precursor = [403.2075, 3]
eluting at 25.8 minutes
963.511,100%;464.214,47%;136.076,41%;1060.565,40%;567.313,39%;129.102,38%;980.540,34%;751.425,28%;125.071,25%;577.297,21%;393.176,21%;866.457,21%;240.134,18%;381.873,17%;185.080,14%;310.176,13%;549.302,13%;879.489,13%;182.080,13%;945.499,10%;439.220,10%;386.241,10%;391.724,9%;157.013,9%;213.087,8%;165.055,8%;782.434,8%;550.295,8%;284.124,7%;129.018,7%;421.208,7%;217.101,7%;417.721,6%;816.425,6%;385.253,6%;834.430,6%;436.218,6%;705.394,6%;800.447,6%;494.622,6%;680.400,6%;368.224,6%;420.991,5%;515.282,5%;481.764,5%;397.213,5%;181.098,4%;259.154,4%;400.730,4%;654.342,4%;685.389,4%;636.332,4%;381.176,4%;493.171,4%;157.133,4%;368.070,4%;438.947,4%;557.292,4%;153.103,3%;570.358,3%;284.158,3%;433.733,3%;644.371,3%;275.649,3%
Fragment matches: 182.080 [y1]; 310.176 [y2]; 439.220 [y3]; 567.313 [y4]; 284.158 [y4^2]; 680.400 [y5]; 751.425 [y6]; 866.457 [y7]; 433.733 [y7^2]; 963.511 [y8]; 1060.565 [y9]; 421.208 [y3-18]; 549.302 [y4-18]; 275.649 [y4-17^2]; 945.499 [y8-18]; 181.098 [b2-64]; 393.176 [b4-64]; 464.214 [b5-64]; 577.297 [b6-64]; 705.394 [b7-64]; 834.430 [b8-64]; 217.101 [a2]; 381.873 [p-64^3]; 213.087 [int PD]; 284.124 [int PDA]; 381.176 [int PPDA]; 386.241 [int KEK]; 654.342 [int PDAIKE]; 136.076 [immonium Y]
Proposed sequence: M(+15.99)PPDAIKEKY
Reliability: very strong
Runners-up: -
Mods: oxidation on M1 | Error: +4.3 ppm | Matched intensity: 63% | Backbone bonds with an ion: 9 of 9 | Organism: Homo sapiens | Observed mass: 1206.601 Da

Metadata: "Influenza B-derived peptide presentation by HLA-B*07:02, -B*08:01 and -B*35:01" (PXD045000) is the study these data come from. Sample from Homo sapiens. The sample: strain: C1R.B*35:01; material: B-lymphoblastoid cells; genotype: transfected with HLA-B*35:01; treatment: uninfected; extract: HLA class I peptides immunopurified with W6/32 antibody; fraction: pool 2. Prep note: protease digestion skipped. Spectra were acquired on Q Exactive.